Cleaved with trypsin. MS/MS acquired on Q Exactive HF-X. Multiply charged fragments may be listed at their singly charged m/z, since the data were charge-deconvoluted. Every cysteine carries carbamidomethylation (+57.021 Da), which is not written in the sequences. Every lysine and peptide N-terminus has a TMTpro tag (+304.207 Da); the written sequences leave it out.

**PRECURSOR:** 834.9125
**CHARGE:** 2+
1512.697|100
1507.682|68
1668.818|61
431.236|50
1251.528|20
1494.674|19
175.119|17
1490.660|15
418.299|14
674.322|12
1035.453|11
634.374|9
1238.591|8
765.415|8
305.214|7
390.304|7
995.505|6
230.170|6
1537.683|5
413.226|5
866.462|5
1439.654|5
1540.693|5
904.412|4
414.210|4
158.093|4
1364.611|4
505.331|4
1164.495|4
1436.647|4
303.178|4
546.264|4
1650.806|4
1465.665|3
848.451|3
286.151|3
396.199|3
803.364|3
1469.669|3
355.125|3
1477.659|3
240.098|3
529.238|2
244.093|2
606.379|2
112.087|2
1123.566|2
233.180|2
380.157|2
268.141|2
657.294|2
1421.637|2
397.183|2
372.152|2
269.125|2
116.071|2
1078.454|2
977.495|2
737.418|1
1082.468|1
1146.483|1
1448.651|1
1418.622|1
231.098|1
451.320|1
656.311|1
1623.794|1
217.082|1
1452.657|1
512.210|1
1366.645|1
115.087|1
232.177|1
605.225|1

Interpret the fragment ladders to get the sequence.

Since the precursor at m/z 834.9125 has charge 2+, its neutral mass is 1667.810 Da.

y series from the C-terminal end, starting value H2O + H+ (19.018):
y1 175.119: +156.101 = R
y2 303.178: +128.059 = Q
y3 431.236: +128.058 = Q
y4 546.264: +115.028 = D
y5 674.322: +128.058 = Q
y6 803.364: +129.042 = E
y7 904.412: +101.048 = T
y8 1035.453: +131.041 = M
y9 1164.495: +129.042 = E
y10 1251.528: +87.033 = S
Delta mass, final y ion to intact peptide (MH+): 417.29 = L/I with the terminal +304.21

The b-ion series, read from the N-terminus, with a start of 1.007 (one proton):
b1 418.299: +417.292 = L/I with the terminal +304.21
b2 505.331: +87.032 = S
b3 634.374: +129.043 = E
b4 765.415: +131.041 = M
b5 866.462: +101.047 = T
b6 995.505: +129.043 = E
b7 1123.566: +128.061 = Q
b8 1238.591: +115.025 = D
b9 1366.645: +128.054 = Q
Final b -> MH+ less water: 284.16 = a gap that may be Q + R (this step gives no order)

Peptide match LSEMTEQDQQR; calc. mass 1667.811 Da. Caveat: nothing in these steps tells L from I.

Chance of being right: 99%
Ions assigned: 1668.82 [precursor] | 431.24 [y3] | 1251.53 [y10] | 175.12 [y1] | 418.30 [b1] | 674.32 [y5] | 1035.45 [y8] | 634.37 [b3] | 1238.59 [b8] | 765.42 [b4] | 305.21 [whole tag] | 390.30 [a1] | 995.51 [b6] | 413.23 [y3-H2O] | 866.46 [b5] | 904.41 [y7] | 414.21 [y3-NH3] | 158.09 [y1-NH3] | 505.33 [b2] | 1164.50 [y9] | 303.18 [y2] | 546.26 [y4] | 848.45 [b5-H2O] | 286.15 [y2-NH3] | 803.36 [y6] | 529.24 [y4-NH3] | 606.38 [a3] | 112.09 [immonium R-NH3] | 1123.57 [b7] | 657.29 [y5-NH3] | 372.15 [int QDQ] | 977.50 [b6-H2O] | 737.42 [a4] | 1146.48 [y9-H2O] | 656.31 [y5-H2O] | 1366.65 [b9]